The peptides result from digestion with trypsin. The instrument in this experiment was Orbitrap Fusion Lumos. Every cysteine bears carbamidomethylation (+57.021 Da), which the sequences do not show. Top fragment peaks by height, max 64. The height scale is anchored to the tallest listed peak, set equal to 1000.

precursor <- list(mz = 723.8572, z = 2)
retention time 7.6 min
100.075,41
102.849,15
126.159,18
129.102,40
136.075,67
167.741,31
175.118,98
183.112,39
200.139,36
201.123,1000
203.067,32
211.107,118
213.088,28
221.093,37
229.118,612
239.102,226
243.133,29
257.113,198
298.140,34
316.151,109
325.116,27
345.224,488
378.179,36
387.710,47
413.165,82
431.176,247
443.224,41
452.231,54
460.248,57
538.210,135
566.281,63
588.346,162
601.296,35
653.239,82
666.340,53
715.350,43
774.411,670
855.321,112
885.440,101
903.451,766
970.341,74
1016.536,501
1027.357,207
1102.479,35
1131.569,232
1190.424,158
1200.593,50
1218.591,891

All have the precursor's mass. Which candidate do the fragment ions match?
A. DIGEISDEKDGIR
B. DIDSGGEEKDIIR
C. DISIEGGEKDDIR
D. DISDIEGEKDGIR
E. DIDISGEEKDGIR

The answer is D, DISDIEGEKDGIR. The matched b and y ions number 8 for A, 6 for B, 7 for C, 17 for D and 10 for E.

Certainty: 99%
Peak annotations:
175.118 y1
201.123 a2
203.067 int(SD)
211.107 b2-H2O
229.118 b2
243.133 int(IE)
298.140 b3-H2O
316.151 b3
345.224 y3
387.710 y7^2+
413.165 b4-H2O
431.176 b4
443.224 y4-NH3
452.231 y8^2+
460.248 y4
566.281 y10^2+
588.346 y5
601.296 y11-NH3^2+
666.340 y12^2+
715.350 precursor-NH3^2+
774.411 y7
885.440 y8-H2O
903.451 y8
1016.536 y9
1102.479 b10
1131.569 y10
1200.593 y11-H2O
1218.591 y11